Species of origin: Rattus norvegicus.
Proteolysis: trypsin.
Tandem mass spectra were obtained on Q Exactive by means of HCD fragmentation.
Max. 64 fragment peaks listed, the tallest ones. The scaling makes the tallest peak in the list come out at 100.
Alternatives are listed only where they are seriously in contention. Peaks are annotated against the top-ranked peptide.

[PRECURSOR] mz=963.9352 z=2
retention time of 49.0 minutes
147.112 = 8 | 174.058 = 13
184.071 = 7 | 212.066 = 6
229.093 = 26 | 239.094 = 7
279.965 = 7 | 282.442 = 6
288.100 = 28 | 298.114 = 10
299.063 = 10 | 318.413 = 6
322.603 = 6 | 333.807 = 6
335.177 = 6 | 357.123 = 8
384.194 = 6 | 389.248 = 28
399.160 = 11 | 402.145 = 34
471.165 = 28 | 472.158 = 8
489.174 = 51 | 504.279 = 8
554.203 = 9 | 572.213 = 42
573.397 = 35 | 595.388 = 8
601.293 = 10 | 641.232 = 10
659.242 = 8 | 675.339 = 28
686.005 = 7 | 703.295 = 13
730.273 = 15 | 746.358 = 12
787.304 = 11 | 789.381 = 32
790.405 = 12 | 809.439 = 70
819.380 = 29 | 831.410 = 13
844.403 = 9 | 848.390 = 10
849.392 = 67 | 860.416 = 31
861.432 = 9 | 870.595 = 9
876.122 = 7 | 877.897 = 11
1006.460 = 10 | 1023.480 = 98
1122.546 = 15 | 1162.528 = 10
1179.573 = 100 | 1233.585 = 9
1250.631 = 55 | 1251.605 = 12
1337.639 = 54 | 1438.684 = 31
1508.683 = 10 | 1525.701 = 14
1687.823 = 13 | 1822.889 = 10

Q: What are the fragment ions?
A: y1 +K (147.112), y3 +NK (389.248), y4 +D (504.279), y6 +GN (675.339), y7 +N (789.381), y8 +A (860.416), y9 +Y (1023.480), y10 +V (1122.546), y11 +G (1179.573), y13 +SA (1337.639), y14 +T (1438.684), y15 +S (1525.701), b1 +(ac)-M (174.058), b2 +N (288.100), b3 +N (402.145), b4 +S (489.174), y5-NH3 (601.293), y9-NH3 (1006.460), y12-NH3 (1233.585), y15-NH3 (1508.683), b4-H2O (471.165), b5-H2O (572.213), b6-H2O (659.242), b7-H2O (730.273), b8-H2O (787.304), internal NN (229.093)

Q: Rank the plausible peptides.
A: (ac)-MNNSTSAGVYANGNDNKK
Probability correct: 0.99

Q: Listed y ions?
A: y1, y3, y4, y6, y7, y8, y9, y10, y11, y13, y14 and y15.

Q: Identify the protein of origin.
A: Polypyrimidine tract-binding protein 3 (Ptbp3, Q9Z118), residues 1 to 18; the same sequence is also encoded elsewhere (other genes: 1).